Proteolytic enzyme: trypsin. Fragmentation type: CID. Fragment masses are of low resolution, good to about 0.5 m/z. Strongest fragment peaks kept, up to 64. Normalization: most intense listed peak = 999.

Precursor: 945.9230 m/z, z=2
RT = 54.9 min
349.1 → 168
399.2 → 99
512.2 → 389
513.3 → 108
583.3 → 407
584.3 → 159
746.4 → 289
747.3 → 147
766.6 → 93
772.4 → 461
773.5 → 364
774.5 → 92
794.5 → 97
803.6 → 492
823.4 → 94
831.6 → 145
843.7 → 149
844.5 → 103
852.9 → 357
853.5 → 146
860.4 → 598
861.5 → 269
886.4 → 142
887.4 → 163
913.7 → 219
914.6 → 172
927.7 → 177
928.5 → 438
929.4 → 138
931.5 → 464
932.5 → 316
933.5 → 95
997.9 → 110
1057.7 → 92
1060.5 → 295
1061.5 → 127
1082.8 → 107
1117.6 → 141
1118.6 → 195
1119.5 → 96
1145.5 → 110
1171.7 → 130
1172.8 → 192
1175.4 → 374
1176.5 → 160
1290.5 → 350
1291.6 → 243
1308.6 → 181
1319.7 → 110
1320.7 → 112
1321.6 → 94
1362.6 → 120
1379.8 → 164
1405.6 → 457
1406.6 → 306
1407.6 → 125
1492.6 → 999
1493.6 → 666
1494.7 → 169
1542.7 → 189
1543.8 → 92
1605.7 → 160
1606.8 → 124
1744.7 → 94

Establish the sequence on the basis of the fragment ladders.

Precursor: m/z 945.9230; charge: 2+; neutral mass: 1889.831 Da.

y ladder, read from the C-terminal end, beginning with water plus a proton (19.018):
y 349.1: +330.1 = a gap (residues unknown)
y 512.2: +163.1 = Y
y 583.3: +71.1 = A
y 746.4: +163.1 = Y
y 860.4: +114.0 = N
y 931.5: +71.1 = A
y 1060.5: +129.0 = E
y 1175.4: +114.9 = D
y 1290.5: +115.1 = D
y 1405.6: +115.1 = D
y 1492.6: +87.0 = S
y 1605.7: +113.1 = L/I
Subtracting the last y ion from MH+: 285.1 = possibly E + R, or V + W (order not shown)

b series, reading in from the N-terminus, initial value a proton (1.007):
b 399.2: +398.2 = a gap (residues unknown)
b 1145.5: +746.3 = a gap (residues unknown)
b 1308.6: +163.1 = Y
b 1379.8: +71.2 = A
b 1542.7: +162.9 = Y
b 1744.7: +202.0 = possibly A + M, or C + V, or D + S, or T + T (order not shown)
Mass difference, last b ion to MH+ minus H2O: 128.1 = K/Q

The steps fix <285.1>LSDDDEANYAY<202.0>(K/Q), where a mass stands for residues that they leave open. L = Leu or Ile.

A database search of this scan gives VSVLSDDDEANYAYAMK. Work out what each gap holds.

285.1 Da is VSV, whose residues add up to 285.169.
202.0 Da is AM, whose residues add up to 202.078.
Its calculated mass is 1889.835 Da, and the precursor gives 1889.831.

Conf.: 99%
Fragment annotation:
1492.6: y13
1493.6: y13 isotope
860.4: y7
803.6: y14^2
931.5: y8
1405.6: y12
583.3: y5
512.2: y4
1175.4: y10
852.9: y15^2
1290.5: y11
932.5: y8 isotope
1406.6: y12 isotope
1060.5: y9
746.4: y6
861.5: y7 isotope
1542.7: b14
1308.6: b12
349.1: y3
1379.8: b13
887.4: y16-18^2
1605.7: y14
1176.5: y10 isotope
584.3: y5 isotope
747.3: y6 isotope
1061.5: y9 isotope
1606.8: y14 isotope
1362.6: b13-17
1145.5: b11
513.3: y4 isotope
399.2: b4
794.5: y14-18^2
1744.7: b16
1543.8: b14 isotope